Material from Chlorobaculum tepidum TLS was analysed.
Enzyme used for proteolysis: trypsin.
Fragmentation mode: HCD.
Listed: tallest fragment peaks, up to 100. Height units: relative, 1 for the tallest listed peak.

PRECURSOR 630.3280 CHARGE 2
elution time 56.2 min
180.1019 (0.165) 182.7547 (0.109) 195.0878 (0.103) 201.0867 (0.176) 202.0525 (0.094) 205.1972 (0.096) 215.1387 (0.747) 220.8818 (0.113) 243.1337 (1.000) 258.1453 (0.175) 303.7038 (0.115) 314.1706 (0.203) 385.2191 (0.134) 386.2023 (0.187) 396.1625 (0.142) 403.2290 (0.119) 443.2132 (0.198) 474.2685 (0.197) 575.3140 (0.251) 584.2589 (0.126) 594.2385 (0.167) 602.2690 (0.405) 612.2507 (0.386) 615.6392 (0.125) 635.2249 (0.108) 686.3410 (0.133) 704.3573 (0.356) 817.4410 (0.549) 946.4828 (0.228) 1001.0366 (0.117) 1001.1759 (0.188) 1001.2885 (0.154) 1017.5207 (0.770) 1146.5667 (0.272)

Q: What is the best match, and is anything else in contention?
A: IEAEIETAQQK
Match confidence: secure, 99%

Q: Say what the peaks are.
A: 201.0867: internal EA, 215.1387: a(2), 243.1337: b(2), 258.1453: y(2)-NH3, 314.1706: b(3), 385.2191: y(3)-H2O, 386.2023: y(3)-NH3, 403.2290: y(3), 443.2132: b(4), 474.2685: y(4), 575.3140: y(5), 686.3410: y(6)-H2O, 704.3573: y(6), 817.4410: y(7), 946.4828: y(8), 1017.5207: y(9), 1146.5667: y(10)

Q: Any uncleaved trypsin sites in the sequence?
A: It has none.

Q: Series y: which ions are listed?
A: y3, y4, y5, y6, y7, y8, y9 and y10.

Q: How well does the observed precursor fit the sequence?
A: Theory gives m/z 630.3275; the error is then +0.8 ppm.